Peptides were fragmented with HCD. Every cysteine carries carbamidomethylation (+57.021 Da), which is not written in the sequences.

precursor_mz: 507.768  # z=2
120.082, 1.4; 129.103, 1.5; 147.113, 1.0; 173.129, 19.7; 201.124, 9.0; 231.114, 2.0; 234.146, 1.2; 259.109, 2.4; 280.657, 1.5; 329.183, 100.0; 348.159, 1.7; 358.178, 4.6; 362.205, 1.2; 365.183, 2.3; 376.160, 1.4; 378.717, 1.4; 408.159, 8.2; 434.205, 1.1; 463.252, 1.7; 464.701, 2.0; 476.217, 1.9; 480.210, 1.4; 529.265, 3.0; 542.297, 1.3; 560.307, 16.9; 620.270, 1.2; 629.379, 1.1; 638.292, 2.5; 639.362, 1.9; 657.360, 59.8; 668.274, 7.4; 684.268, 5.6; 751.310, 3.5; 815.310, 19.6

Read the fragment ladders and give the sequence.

Precursor m/z = 507.768, charge = 2+, neutral mass = 1013.521 Da.

y series (read from the C-terminus; start 19.018, water plus a proton):
y1 147.113: +128.095 = K
y2 234.146: +87.033 = S
y3 362.205: +128.059 = Q
y4 463.252: +101.047 = T
y5 560.307: +97.055 = P
y6 657.360: +97.053 = P
Delta (MH+ - last y): 357.17 = a gap (residues unknown)

Starting from a proton (1.007), the b series reads from the N-terminus:
b2 259.109: +258.102 = a mass that would fit E + E
b3 358.178: +99.069 = V

Partial sequence: (258.102 Da)VPPTQSK.

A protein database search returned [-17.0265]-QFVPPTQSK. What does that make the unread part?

The gap of 258.102 is [-17.0265]-QF, calculated 258.100.
Its calculated mass is 1013.518 Da, and the precursor gives 1013.521.

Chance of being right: 99%
Assigned peaks: y1 147.113, y2 234.146, y3 362.205, y4 463.252, y5 560.307, y5++ 280.657, y6 657.360, y6++ 329.183, y7++ 378.717, b2 259.109, b3 358.178, y1-H2O 129.103, y5-H2O 542.297, a2 231.114, F immonium 120.082